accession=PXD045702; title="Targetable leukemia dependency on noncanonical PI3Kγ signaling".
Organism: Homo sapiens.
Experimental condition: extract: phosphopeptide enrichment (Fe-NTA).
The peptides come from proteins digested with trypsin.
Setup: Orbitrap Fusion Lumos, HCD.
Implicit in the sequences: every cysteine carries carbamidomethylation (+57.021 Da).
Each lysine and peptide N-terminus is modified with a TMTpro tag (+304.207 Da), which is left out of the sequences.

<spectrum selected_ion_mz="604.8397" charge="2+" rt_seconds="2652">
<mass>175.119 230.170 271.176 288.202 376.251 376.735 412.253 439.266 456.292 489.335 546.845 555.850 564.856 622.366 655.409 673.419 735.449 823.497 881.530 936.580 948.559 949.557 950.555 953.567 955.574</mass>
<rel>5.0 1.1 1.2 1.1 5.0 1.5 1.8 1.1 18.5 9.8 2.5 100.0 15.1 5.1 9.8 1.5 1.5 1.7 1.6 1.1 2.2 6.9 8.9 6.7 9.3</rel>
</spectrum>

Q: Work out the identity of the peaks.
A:
| m/z | ion |
|---|---|
| 555.850 | precursor-H3PO4(2+) |
| 456.292 | y4 |
| 489.335 | b2 |
| 655.409 | b4-H3PO4 |
| 622.366 | y6-H3PO4 |
| 175.119 | y1 |
| 376.251 | b1 |
| 823.497 | b6-H3PO4 |
| 735.449 | y7-H3PO4 |
| 271.176 | y2-NH3 |
| 288.202 | y2 |
| 439.266 | y4-NH3 |
| 936.580 | b7-H3PO4 |

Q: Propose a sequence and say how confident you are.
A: ALPS[+79.9663]PAIR
Confidence in the match: 0.99